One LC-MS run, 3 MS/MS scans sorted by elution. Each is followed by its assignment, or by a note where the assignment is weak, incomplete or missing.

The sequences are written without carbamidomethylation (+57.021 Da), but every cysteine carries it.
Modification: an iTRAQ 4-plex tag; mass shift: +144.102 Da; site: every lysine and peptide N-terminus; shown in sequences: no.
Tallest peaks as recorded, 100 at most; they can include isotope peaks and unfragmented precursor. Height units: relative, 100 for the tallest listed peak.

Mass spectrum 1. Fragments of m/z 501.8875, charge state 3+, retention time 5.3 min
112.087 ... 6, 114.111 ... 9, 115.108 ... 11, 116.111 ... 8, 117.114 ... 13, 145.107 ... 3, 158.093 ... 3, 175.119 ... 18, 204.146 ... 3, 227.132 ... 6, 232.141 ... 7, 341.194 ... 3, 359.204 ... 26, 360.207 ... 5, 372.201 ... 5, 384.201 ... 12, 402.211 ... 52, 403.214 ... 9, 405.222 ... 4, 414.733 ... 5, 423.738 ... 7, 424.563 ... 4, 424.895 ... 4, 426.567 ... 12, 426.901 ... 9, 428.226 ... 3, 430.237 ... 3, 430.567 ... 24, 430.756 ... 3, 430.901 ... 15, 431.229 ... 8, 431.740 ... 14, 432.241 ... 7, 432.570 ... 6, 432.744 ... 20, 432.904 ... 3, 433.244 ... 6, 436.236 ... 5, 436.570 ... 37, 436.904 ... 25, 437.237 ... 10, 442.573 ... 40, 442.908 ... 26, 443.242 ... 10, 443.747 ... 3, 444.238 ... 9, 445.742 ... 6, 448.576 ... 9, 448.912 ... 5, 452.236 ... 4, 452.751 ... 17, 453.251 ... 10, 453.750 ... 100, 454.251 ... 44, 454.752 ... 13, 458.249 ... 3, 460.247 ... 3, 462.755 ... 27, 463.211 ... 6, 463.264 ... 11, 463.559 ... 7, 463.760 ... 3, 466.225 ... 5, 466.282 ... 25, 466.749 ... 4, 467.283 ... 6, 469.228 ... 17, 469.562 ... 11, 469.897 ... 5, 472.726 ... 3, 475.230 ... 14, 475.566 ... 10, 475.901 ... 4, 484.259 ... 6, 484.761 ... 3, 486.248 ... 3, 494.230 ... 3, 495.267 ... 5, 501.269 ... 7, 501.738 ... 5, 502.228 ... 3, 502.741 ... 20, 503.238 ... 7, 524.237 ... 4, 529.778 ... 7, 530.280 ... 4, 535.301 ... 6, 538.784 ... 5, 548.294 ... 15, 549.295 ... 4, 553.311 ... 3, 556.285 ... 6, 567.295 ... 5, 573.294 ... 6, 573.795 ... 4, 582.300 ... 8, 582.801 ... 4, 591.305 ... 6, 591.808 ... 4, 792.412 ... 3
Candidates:
1. SST(+79.97)PPRQS(+79.97)PSR | medium, 80%
2. SS(+79.97)TPPRQS(+79.97)PSR | very low, 15%
From protein: Serine/arginine repetitive matrix protein 2 (SRRM2, Q9UQ35) | Location: 901-911 | Organism: Homo sapiens
Peaks accounted for (first sequence): 112.09 = R-NH3 immonium, 114.11 = tag reporter, 115.11 = tag reporter, 116.11 = tag reporter, 117.11 = tag reporter, 158.09 = y1-NH3+, 175.12 = y1+, 204.15 = a1+, 232.14 = b1+, 341.19 = y3-H2O+, 359.20 = y3+, 360.21 = y3+ iso1, 402.21 = b3-H3PO4+, 403.21 = b3-H3PO4+ iso1, 405.22 = y7-H3PO4++, 428.23 = y4-H3PO4+, 453.75 = y8-H3PO4++, 454.25 = y8-H3PO4++ iso1, 454.75 = y8-H3PO4++ iso2, 469.23 = p-H3PO4+++, 469.56 = p-H3PO4+++ iso1, 469.90 = p-H3PO4+++ iso2, 494.23 = y8-NH3++, 524.24 = b8-H3PO4++, 556.29 = y5-H3PO4+

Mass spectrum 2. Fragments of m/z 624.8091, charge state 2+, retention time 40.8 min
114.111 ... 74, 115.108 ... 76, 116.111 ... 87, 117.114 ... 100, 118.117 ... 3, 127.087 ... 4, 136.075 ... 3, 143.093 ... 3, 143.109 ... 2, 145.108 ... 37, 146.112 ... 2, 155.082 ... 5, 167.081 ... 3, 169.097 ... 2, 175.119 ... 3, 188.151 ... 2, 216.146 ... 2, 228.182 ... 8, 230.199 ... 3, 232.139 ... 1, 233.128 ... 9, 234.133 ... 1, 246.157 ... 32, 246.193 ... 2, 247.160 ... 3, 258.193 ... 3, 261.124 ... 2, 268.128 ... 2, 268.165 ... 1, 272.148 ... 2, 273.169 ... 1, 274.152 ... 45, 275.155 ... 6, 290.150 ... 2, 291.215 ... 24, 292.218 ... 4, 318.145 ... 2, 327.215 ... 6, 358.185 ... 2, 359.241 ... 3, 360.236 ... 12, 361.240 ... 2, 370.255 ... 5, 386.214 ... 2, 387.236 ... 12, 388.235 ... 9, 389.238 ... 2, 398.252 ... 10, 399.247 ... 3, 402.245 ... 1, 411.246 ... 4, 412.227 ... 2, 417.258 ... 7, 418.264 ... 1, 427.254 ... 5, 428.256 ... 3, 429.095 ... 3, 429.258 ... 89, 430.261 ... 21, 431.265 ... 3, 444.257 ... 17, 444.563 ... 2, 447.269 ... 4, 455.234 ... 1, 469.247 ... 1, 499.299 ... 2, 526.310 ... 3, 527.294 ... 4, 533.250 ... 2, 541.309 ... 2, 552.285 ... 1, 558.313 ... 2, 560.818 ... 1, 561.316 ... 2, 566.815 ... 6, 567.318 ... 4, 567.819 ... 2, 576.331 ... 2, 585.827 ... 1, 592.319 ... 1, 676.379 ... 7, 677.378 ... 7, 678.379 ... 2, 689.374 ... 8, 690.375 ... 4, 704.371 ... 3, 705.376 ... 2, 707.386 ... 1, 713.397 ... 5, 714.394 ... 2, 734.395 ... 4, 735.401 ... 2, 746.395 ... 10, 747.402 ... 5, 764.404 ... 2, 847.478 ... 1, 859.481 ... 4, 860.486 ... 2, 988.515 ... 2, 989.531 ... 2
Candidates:
1. ELGPYS(+79.97)SK | low, 50%
2. ELGPYSS(+79.97)K | low, 45%
From protein: Calpain-2 catalytic subunit (CAPN2, P17655) | Location: 62-69 | Organism: Homo sapiens
Peaks accounted for (first sequence): 114.11 = tag reporter, 115.11 = tag reporter, 116.11 = tag reporter, 117.11 = tag reporter, 118.12 = tag reporter iso1, 136.08 = Y immonium, 145.11 = tag ion, 146.11 = tag ion iso1, 246.16 = a1+, 247.16 = a1+ iso1, 268.17 = internal-LGP, 274.15 = b1+, 275.16 = b1+ iso1, 291.22 = y1+, 292.22 = y1+ iso1, 318.15 = internal-GPY, 359.24 = a2+, 360.24 = y2-H2O+, 361.24 = y2-H2O+ iso1, 387.24 = b2+, 444.26 = b3+, 447.27 = y3-H3PO4+, 541.31 = b4+, 676.38 = a5+, 704.37 = b5+, 705.38 = b5+ iso1, 707.39 = y5-H3PO4+, 764.40 = y6-H3PO4+

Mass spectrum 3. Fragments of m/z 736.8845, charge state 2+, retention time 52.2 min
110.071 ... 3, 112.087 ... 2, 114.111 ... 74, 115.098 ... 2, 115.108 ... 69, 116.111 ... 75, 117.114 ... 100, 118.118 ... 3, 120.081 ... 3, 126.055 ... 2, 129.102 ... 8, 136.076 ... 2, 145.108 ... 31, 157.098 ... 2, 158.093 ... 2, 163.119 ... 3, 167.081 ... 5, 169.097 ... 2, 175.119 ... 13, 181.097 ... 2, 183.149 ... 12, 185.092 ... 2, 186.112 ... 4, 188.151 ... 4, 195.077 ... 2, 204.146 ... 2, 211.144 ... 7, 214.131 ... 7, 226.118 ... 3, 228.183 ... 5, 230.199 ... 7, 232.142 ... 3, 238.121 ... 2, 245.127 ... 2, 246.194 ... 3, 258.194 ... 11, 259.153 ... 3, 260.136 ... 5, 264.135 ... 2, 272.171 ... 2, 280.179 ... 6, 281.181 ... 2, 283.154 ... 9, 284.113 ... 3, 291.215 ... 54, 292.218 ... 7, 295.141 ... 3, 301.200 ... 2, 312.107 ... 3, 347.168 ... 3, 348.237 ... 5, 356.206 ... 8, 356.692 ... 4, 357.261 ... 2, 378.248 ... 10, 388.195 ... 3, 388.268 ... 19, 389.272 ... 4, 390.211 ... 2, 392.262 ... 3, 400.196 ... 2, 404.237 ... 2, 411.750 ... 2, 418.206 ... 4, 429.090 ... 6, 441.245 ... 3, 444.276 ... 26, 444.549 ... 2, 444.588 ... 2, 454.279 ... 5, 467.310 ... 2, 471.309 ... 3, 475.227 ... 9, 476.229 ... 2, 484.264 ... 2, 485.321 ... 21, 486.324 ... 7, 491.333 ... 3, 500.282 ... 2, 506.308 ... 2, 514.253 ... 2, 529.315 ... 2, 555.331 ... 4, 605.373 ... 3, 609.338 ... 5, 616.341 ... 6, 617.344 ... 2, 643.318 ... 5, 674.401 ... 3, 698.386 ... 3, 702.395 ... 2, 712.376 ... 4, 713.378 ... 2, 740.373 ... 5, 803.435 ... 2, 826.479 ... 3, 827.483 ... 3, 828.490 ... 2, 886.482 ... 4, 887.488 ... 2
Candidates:
1. LVNTS(+79.97)ENLSK | low, 55%
2. LVNT(+79.97)SENLSK | low, 45%
From protein: Vesicle transport through interaction with t-SNAREs homolog 1B (VTI1B, Q9UEU0) | Location: 181-190 | Organism: Homo sapiens
Peaks accounted for (first sequence): 114.11 = tag reporter, 115.11 = tag reporter, 116.11 = tag reporter, 117.11 = tag reporter, 118.12 = tag reporter iso1, 145.11 = tag ion, 230.20 = a1+, 258.19 = b1+, 291.22 = y1+, 292.22 = y1+ iso1, 357.26 = b2+, 378.25 = y2+, 454.28 = b3-NH3+, 471.31 = b3+, 491.33 = y3+, 555.33 = b4-NH3+, 605.37 = y4+, 803.44 = y6-H3PO4+

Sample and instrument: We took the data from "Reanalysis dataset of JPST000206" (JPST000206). Species of origin: Homo sapiens. Recorded for this sample: strain: HCT116; material: cells; extract: IMAC phosphopeptide enrichment; itraq mix: metastatic clone (116, 117) and non-metastatic parent clone (114, 115). Peptides were generated by digestion with trypsin. MS/MS acquired on LTQ Orbitrap Velos.